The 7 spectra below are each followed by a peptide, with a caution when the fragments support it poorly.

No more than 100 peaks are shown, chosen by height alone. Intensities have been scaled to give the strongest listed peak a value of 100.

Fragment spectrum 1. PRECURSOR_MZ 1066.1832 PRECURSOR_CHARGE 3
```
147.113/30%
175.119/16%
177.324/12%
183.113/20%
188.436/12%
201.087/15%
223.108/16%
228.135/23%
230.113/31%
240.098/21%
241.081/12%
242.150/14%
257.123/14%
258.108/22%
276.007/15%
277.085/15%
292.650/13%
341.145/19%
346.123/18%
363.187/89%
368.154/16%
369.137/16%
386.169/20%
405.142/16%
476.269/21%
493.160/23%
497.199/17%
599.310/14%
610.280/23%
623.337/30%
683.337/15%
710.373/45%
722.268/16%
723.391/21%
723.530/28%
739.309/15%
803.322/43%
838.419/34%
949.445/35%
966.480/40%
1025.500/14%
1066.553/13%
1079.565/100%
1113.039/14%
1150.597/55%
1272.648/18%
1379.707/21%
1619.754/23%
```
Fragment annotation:
147.113 → y(1) +K
363.187 → y(3) +SE
476.269 → y(4) +L
623.337 → y(5) +F
710.373 → y(6) +S
838.419 → y(7) +Q
966.480 → y(8) +Q
1079.565 → y(9) +L
1150.597 → y(10) +A
1379.707 → y(12) +TQ
346.123 → b(3) +SEE
493.160 → b(4) +M[+15.9949]
722.268 → b(6) +QT
949.445 → y(8)-NH3
1619.754 → y(14)-NH3
803.322 → b(7)-H2O
228.135 → int. VQ
230.113 → int. QT
240.098 → int. QE-H2O
242.150 → int. QL
257.123 → int. QQ
258.108 → int. QE
277.085 → int. EM[+15.9949]
405.142 → int. EM[+15.9949]Q
Call: SEEM[+15.9949]QTVQQEQLLQETQALQQSFLSEK, 99%
Monoisotopic mass: 3195.5242 Da | Error: +1.1 ppm | Intensity explained: 66% | Residues the ladder does not order: S1-E3, Q5-T6, V7-E15, T16-Q17, S25-E26

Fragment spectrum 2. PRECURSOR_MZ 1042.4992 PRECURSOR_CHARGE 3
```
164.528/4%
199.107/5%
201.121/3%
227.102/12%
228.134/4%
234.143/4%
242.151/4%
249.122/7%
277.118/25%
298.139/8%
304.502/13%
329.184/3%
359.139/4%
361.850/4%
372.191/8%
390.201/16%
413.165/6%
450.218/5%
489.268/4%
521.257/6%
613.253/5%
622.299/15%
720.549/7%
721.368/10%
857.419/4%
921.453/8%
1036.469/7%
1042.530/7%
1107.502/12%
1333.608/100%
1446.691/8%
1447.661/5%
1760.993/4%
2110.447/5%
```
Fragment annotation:
234.143 → y(2) +SK
450.218 → y(4) +SE
521.257 → y(5) +A
622.299 → y(6) +T
721.368 → y(7) +V
921.453 → y(9) +AE
1036.469 → y(10) +D
1107.502 → y(11) +A
1333.608 → y(13) +PE
1446.691 → y(14) +L
277.118 → b(2) +EF
390.201 → b(3) +L
489.268 → b(4) +V
372.191 → b(3)-H2O
249.122 → a(2)
199.107 → int. PE-CO
201.121 → int. SL
227.102 → int. PE
242.151 → int. LQ
298.139 → int. PEA
413.165 → int. PEAD
Call: EFLVSGSNVEAAM[+15.9949]SLQLPEADAEVTASESK, 90%
Monoisotopic mass: 3124.4758 Da | Error: -0.0 ppm | Intensity explained: 80% | Residues the ladder does not order: E1-F2, S5-Q16, P18-E19, A22-E23, S27-E28, S29-K30

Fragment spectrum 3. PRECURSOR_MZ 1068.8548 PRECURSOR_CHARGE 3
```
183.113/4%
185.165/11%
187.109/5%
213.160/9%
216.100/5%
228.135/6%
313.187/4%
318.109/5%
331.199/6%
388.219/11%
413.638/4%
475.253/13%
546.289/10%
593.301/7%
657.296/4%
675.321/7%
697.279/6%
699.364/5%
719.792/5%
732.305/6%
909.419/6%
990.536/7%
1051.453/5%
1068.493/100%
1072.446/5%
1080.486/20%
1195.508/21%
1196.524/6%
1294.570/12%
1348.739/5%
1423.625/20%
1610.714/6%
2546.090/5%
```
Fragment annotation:
331.199 → y(3) +PSK
388.219 → y(4) +G
475.253 → y(5) +S
546.289 → y(6) +A
675.321 → y(7) +E
909.419 → y(9) +SF
1080.486 → y(11) +GN
1195.508 → y(12) +D
1294.570 → y(13) +V
1423.625 → y(14) +E
213.160 → b(2) +LV
990.536 → b(10)
313.187 → y(3)-H2O
185.165 → a(2)
187.109 → int. VS
Call: LVSQTGPVHAPIFTM[+15.9949]SVEVDGNSFEASGPSK, 90%
Monoisotopic mass: 3203.5445 Da | Error: -0.6 ppm | Intensity explained: 46% | Residues the ladder does not order: L1-V2, S3-A10, P11-V17, G21-N22, S23-F24, P29-K31

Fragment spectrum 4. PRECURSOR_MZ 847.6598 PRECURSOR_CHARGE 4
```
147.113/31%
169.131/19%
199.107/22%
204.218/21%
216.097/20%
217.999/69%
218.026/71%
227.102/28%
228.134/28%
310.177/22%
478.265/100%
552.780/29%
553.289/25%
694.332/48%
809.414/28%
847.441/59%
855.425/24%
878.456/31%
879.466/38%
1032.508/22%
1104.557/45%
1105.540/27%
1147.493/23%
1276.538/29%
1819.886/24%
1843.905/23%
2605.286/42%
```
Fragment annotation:
147.113 → y(1) +K
310.177 → y(2) +Y
478.265 → y(4) +PA
694.332 → y(6) +TD
878.456 → y(8) +AI
1104.557 → y(10) +PE
552.780 → y(10)++
1147.493 → b(12)
1276.538 → b(13) +E
1032.508 → b(21)++
199.107 → int. PE-CO
216.097 → int. NT
227.102 → int. PE
228.134 → int. VAG
Call: GYSFGHPSSVAGEVVFNTGLGGYPEAITDPAYK, 90%
Monoisotopic mass: 3386.6095 Da | Error: +0.2 ppm | Intensity explained: 51% | Residues the ladder does not order: G1-G12, V14-G21, G22-Y23, P24-E25, A26-I27, T28-D29, P30-A31

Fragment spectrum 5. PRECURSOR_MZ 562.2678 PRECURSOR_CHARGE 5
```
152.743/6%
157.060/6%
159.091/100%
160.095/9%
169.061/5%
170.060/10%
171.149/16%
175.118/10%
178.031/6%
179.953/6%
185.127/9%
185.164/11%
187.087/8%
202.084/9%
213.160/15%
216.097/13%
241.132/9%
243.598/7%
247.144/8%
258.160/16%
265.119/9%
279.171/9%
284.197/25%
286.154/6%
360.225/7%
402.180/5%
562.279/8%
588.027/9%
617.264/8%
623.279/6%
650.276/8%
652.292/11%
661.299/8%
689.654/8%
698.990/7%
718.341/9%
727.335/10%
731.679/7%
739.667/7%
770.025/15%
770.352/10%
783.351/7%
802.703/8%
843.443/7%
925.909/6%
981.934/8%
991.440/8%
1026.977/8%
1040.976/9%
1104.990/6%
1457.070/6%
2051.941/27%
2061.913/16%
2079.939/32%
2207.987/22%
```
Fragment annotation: -
Call: not identified

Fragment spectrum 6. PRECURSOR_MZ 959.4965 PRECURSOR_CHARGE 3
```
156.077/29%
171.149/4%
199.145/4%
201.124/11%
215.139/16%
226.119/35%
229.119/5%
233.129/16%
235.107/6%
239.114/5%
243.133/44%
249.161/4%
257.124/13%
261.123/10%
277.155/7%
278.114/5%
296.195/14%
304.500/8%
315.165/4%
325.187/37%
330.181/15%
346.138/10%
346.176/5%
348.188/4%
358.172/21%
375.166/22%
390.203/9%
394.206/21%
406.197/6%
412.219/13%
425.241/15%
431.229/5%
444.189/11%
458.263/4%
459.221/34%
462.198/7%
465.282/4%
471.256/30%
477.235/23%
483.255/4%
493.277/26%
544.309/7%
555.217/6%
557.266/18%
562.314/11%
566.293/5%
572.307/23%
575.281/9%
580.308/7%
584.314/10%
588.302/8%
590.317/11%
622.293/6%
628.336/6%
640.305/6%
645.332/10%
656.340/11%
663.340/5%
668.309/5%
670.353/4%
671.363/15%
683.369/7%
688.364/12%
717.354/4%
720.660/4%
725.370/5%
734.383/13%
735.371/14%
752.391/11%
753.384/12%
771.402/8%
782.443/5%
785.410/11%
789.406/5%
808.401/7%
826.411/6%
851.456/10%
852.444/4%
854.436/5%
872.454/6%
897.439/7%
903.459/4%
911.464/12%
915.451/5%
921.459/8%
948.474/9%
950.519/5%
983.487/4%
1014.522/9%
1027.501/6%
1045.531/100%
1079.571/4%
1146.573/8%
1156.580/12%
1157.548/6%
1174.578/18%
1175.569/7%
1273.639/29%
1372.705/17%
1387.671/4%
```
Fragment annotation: -
Call: not identified

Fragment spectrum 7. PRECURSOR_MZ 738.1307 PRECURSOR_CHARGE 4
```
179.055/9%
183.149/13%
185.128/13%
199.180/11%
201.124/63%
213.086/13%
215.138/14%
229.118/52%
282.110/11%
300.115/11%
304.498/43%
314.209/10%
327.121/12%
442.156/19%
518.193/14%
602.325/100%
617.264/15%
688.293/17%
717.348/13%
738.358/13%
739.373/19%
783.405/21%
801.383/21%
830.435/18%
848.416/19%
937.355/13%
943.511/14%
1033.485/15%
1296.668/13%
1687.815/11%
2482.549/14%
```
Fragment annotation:
602.325 → y(6)
717.348 → y(7) +D
830.435 → y(8) +I
943.511 → y(9) +I
783.405 → y(16)++
229.118 → b(2) +DL
201.124 → a(2)
314.209 → a(3)
185.128 → int. AL
213.086 → int. DP
518.193 → int. PSDM[+15.9949]A
Call: DLLPSDM[+15.9949]AVALLEAQAGTGHIIDPATSAR, 60%

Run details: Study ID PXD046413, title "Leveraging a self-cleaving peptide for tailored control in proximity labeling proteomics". Derived from Homo sapiens. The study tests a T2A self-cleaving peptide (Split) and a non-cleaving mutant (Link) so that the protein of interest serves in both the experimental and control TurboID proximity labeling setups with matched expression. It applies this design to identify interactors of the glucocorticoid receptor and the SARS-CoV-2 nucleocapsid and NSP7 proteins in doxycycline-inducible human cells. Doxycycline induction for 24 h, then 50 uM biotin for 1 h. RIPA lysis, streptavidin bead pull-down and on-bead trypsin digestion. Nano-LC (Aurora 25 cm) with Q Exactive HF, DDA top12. Protease for the digest: trypsin. The instrument was Q Exactive HF. Charge deconvolution was applied to those fragments whose charge was readable.